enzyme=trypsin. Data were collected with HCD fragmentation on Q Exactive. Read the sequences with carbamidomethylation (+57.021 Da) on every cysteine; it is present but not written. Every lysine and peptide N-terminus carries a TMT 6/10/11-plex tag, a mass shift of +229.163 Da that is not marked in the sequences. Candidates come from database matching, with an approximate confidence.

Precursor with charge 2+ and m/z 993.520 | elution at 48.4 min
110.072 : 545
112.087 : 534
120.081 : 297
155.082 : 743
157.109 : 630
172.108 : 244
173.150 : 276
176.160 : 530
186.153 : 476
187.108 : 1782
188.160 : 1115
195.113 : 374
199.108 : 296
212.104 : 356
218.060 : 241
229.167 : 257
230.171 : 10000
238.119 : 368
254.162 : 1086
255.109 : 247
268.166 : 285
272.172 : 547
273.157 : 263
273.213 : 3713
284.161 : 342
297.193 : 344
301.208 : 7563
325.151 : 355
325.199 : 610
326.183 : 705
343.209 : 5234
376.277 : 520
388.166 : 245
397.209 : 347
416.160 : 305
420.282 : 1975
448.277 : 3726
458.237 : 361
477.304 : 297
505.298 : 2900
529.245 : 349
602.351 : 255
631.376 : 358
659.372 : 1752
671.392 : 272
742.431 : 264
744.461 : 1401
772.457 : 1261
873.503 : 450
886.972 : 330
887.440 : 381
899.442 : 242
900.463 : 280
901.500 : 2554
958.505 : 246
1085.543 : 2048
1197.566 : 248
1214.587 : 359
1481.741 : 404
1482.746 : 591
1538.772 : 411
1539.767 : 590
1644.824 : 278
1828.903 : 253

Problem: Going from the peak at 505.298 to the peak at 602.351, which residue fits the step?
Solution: The spacing of 97.053 matches proline (P), whose residue mass is 97.053.

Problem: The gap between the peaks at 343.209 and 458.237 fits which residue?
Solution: Gap of 115.028 observed, consistent with residue mass 115.027 for aspartate (D).

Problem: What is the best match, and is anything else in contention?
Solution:
1. AFGPGLEPTGCIVDRPA | 99%

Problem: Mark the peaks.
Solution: 187.108 = y2 | 343.209 = y3 | 458.237 = y4 | 887.440 = y8 | 1085.543 = y10 | 1214.587 = y11 | 1481.741 = y14 | 1538.772 = y15 | 301.208 = b1 | 448.277 = b2 | 505.298 = b3 | 602.351 = b4 | 659.372 = b5 | 772.457 = b6 | 901.500 = b7 | 900.463 = b15²⁺ | 325.199 = y3-H2O | 326.183 = y3-NH3 | 1197.566 = y11-NH3 | 273.213 = a1 | 420.282 = a2 | 477.304 = a3 | 631.376 = a5 | 744.461 = a6 | 873.503 = a7 | 155.082 = GP internal | 199.108 = PT internal | 212.104 = GPG internal | 218.060 = GC internal | 254.162 = RP internal | 268.166 = PGL internal | 397.209 = PGLE internal | 416.160 = PTGC internal | 529.245 = PTGCI internal | 112.087 = immonium R-NH3 | 120.081 = immonium F | 230.171 = tag ion | 1482.746 = y14 iso1 | 1539.767 = y15 iso1

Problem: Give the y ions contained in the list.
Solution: y2, y3, y4, y8, y10, y11, y14 and y15.

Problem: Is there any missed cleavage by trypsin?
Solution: It has none.

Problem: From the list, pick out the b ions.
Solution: b1, b2, b3, b4, b5, b6, b7 and b15.

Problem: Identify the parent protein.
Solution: Filamin-C (Flnc, Q8VHX6), residues 673 to 689.